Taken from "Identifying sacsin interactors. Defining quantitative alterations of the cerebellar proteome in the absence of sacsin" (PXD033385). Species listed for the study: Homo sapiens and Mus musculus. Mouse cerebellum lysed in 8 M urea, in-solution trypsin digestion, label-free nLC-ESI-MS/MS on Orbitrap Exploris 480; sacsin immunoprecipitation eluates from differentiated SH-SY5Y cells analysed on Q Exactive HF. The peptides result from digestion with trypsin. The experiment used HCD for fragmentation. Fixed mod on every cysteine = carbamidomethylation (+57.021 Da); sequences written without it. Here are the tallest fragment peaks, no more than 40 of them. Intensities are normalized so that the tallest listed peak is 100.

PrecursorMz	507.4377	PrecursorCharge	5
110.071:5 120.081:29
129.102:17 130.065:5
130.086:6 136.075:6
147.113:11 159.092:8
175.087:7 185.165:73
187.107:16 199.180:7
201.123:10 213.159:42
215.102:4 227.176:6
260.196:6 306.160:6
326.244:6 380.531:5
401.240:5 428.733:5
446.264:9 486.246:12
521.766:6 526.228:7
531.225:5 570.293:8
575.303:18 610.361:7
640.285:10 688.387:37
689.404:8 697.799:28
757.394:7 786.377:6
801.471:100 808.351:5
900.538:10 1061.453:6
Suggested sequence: FWAHEHWGLDDPADVM(+15.99)TFSKK (prob. 99%)
Modifications: oxidation on M16; Molecular formula: C117H161N29O33S; Theoretical neutral mass: 2532.1532 Da; Precursor mass error: -0.4 ppm; Share of listed intensity explained: 32%; Backbone bonds with an ion: 10 of 20; Measured neutral mass: 2532.152 Da
Peaks accounted for: {"147.113": "y1", "610.361": "y5", "757.394": "y6", "428.733": "y7^2", "486.246": "y8^2", "521.766": "y9^2", "570.293": "y10^2", "380.531": "y10^3", "808.351": "b6", "526.228": "b8^2", "640.285": "b10^2", "697.799": "b11^2", "129.102": "y1-H2O", "130.086": "y1-NH3", "306.160": "a2", "110.071": "immonium H", "120.081": "immonium F", "159.092": "immonium W"}
Probably co-isolated: LVILEGELK (2+, m/z 507.32): b2 213.159, y2 260.196, b3 326.244, y4 446.264, y5 575.303, y6 688.387, y7 801.471, y8 900.538